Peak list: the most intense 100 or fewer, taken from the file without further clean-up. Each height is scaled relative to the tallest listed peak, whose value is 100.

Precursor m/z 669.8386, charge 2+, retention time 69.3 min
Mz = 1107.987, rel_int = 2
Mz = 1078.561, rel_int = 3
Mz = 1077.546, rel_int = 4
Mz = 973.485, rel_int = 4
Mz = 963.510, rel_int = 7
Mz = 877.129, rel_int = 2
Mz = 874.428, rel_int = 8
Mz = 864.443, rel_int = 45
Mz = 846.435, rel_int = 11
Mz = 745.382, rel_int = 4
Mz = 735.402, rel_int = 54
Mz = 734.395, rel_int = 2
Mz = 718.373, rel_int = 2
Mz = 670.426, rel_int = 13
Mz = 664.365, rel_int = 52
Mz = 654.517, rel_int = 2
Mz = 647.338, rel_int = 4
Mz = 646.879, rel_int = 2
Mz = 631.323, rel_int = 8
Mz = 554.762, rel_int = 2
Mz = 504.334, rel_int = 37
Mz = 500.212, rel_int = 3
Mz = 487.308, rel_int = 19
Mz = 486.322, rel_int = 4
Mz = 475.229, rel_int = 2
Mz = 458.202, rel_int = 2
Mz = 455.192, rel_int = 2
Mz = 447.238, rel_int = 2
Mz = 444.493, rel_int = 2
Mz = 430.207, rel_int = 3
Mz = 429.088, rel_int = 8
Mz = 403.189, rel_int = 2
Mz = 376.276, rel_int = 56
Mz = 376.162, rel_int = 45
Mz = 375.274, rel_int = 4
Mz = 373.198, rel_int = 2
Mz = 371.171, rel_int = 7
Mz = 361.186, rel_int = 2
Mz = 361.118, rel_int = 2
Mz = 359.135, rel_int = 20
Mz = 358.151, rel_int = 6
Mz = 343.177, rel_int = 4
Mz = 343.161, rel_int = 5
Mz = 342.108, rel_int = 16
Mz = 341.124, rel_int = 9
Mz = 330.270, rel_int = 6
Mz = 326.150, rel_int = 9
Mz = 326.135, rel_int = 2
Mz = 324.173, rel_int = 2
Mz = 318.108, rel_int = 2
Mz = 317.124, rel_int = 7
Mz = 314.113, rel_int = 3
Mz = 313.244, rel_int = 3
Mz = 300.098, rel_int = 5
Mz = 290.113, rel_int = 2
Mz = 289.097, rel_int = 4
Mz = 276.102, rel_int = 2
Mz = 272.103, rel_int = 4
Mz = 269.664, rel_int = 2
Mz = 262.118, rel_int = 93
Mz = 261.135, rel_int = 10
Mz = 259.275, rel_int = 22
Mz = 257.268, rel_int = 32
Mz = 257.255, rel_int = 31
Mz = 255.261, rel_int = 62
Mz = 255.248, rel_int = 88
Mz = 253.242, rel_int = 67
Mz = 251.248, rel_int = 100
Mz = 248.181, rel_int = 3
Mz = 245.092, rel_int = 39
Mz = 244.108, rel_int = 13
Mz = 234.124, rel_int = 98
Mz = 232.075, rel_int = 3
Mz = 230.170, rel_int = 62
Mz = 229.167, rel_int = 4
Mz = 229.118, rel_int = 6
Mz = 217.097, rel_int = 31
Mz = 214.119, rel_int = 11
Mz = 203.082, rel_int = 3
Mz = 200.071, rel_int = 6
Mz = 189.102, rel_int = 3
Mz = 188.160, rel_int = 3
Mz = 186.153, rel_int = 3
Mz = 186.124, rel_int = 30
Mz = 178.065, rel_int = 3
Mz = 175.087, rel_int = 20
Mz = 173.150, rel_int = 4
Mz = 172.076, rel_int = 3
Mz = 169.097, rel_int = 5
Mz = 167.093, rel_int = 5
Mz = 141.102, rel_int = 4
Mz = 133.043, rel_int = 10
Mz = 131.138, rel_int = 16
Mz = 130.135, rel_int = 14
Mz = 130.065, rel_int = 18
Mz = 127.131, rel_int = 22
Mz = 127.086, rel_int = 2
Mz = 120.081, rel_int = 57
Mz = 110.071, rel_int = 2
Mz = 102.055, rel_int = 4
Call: NFNVEAC[+57.0215]QK[+229.1629] (confident, 99%)
Calculated mass: 1337.6601 Da
Error: +1.9 ppm
Share of listed intensity explained: 55%
Bond coverage: 7 of 8
From protein: Cytochrome P450 4V2 (A0A3Q2E6G6)
Location: 476-484
Protein's organism: Cyprinodon variegatus
Order not fixed by the main ion series: N1-F2
Assigned peaks: 376.276 is y1 | 504.334 is y2 | 664.365 is y3 | 735.402 is y4 | 864.443 is y5 | 963.510 is y6 | 1077.546 is y7 | 262.118 is b2 | 376.162 is b3 | 475.229 is b4 | 486.322 is y2-H2O | 487.308 is y2-NH3 | 647.338 is y3-NH3 | 718.373 is y4-NH3 | 846.435 is y5-H2O | 244.108 is b2-H2O | 245.092 is b2-NH3 | 358.151 is b3-H2O | 359.135 is b3-NH3 | 458.202 is b4-NH3 | 234.124 is a2 | 447.238 is a4 | 186.124 is NV-CO internal | 214.119 is NV internal | 229.118 is VE internal | 232.075 is AC[+57.0215] internal | 289.097 is C[+57.0215]Q internal | 343.161 is NVE internal | 361.118 is EAC[+57.0215] internal | 361.186 is FNV internal | 102.055 is imm E | 120.081 is imm F | 133.043 is imm C(cam) | 230.170 is cleaved tag | 127.131 is reporter | 130.135 is reporter | 131.138 is reporter

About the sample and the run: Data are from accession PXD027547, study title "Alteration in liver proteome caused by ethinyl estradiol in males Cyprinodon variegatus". Source organism: Cyprinodon variegatus. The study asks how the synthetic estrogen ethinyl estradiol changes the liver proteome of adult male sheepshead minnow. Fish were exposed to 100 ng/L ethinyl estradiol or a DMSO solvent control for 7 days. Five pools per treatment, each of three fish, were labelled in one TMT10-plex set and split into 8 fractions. Liver proteins extracted in urea/thiourea/CHAPS by sonication, acetone precipitated, trypsin digested, TMT10-plex labelled, pooled, high-pH reversed-phase fractionated into 8 fractions; nanoLC (EASY-nLC) ESI-MS/MS on LTQ Orbitrap Elite. Sample conditions: run type: fraction series; material: liver; sex: male; TMT mix: 5 ethinyl estradiol 100 ng/L pools and 5 solvent control (DMSO) pools; time: 7 days exposure. Peptides were produced with trypsin as the protease. These spectra were measured on LTQ Orbitrap Elite.